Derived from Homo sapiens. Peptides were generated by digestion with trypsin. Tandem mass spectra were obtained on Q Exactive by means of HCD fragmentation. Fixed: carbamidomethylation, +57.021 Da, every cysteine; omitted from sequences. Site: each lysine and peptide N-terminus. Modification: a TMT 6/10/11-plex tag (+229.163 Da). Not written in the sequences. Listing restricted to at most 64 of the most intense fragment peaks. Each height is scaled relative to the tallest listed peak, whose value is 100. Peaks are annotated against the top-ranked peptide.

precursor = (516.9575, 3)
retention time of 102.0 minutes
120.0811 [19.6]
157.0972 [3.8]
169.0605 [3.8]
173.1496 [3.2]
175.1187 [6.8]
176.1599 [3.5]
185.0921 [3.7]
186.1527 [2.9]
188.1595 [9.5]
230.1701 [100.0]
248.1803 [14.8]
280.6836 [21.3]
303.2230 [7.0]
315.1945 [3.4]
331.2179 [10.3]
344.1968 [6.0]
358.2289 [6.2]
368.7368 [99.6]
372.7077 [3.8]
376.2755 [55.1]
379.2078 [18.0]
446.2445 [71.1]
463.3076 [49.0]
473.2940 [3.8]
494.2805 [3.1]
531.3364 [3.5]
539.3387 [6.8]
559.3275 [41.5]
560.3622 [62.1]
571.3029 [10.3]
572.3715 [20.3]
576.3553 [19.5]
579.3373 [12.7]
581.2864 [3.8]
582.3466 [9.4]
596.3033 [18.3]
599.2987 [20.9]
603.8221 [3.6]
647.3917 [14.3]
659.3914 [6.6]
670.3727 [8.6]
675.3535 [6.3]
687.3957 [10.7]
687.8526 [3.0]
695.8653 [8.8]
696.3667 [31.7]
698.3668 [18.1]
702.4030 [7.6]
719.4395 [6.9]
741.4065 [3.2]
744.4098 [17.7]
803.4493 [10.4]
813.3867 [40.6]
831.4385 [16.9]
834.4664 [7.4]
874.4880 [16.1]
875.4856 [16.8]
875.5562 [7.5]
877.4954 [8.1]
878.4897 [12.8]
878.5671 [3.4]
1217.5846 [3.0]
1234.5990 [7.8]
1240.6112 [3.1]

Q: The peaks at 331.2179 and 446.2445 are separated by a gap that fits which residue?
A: Measured gap 115.0266 versus residue mass 115.0269: a match to aspartate (D).

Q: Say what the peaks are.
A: [(376.2755, "y1 +K"), (463.3076, "y2 +S"), (560.3622, "y3 +P"), (280.6836, "y3^2+"), (647.3917, "y4 +S"), (331.2179, "b1 +T"), (446.2445, "b2 +D"), (559.3275, "b3 +L"), (744.4098, "b5 +QG"), (831.4385, "b6 +S"), (315.1945, "y4-18^2+"), (303.2230, "a1"), (531.3364, "a3"), (803.4493, "a6"), (230.1701, "whole tag")]

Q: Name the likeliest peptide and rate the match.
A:
  TDLQGSASPSK, probability 99%

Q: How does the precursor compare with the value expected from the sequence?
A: The m/z should be 516.9593 in theory, so the error is -3.5 ppm.

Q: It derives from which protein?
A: Phosphofurin acidic cluster sorting protein 1 (PACS1, Q6VY07), residues 488 to 498.

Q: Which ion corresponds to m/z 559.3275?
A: The peak at m/z 559.3275 is b3: the first 3 residues (TDL), charge 1+.